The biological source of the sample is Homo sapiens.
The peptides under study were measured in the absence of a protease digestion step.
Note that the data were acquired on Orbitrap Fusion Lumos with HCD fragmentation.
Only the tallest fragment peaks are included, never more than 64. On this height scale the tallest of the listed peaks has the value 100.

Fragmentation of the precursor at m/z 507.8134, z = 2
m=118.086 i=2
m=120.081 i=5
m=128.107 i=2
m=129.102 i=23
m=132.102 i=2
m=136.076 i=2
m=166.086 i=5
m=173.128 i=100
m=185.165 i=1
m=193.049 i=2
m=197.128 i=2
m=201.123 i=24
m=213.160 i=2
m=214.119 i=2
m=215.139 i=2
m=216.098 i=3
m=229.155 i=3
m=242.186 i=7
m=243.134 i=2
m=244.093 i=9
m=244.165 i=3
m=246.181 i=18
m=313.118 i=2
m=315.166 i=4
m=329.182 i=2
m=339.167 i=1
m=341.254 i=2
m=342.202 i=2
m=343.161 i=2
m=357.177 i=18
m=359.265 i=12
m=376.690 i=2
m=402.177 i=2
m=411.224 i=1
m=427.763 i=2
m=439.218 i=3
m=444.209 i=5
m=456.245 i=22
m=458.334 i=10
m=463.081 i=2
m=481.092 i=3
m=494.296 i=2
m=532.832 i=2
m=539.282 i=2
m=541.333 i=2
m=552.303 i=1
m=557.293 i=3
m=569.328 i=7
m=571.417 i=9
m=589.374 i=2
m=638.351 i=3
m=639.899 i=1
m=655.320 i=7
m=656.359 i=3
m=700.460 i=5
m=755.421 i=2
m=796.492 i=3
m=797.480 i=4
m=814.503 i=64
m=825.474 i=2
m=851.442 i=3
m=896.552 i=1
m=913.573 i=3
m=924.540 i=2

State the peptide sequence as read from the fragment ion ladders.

In neutral form, the 2+ precursor at m/z 507.8134 has a mass of 1013.612 Da.

Here is the y series, read from the C-terminus and starting from water plus a proton (19.018):
y1 118.086: +99.068 = V
y2 246.181: +128.095 = K
y3 359.265: +113.084 = L/I
y4 458.334: +99.069 = V
y5 571.417: +113.083 = L/I
y6 700.460: +129.043 = E
y7 814.503: +114.043 = N
y8 913.573: +99.070 = V
Mass difference, last y ion to MH+: 101.05 = T

Take a proton (1.007) as the start and read the b series from the N-terminus:
b2 201.123: +200.116 = a gap (could be L/I + S, or T + V, in either order)
b3 315.166: +114.043 = N
b4 444.209: +129.043 = E
b5 557.293: +113.084 = L/I
b6 656.359: +99.066 = V
Last b ion to MH+ minus water: 340.25 = residues not identified by this step

The match is the peptide TVNEIVLKV. Its calculated mass is 1013.612 Da. Note that the steps do not separate L from I.

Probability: 0.99
Peak assignments: {"y1 +V": 118.086, "y2 +K": 246.181, "y3 +L": 359.265, "y4 +V": 458.334, "y5 +I": 571.417, "y6 +E": 700.460, "y7 +N": 814.503, "y8 +V": 913.573, "b2 +TV": 201.123, "b3 +N": 315.166, "b4 +E": 444.209, "b5 +I": 557.293, "b6 +V": 656.359, "y2-17": 229.155, "y3-18": 341.254, "y7-18": 796.492, "y7-17": 797.480, "y8-17": 896.552, "b5-18": 539.282, "b6-18": 638.351, "a2": 173.128, "int. IV-28": 185.165, "int. IV": 213.160, "int. VN": 214.119, "int. EI-28": 215.139, "int. NE-28": 216.098, "int. LK": 242.186, "int. EI": 243.134, "int. NE": 244.093, "int. NEI-18": 339.167, "int. EIV": 342.202, "int. VNE": 343.161, "int. NEI": 357.177, "int. VNEI": 456.245}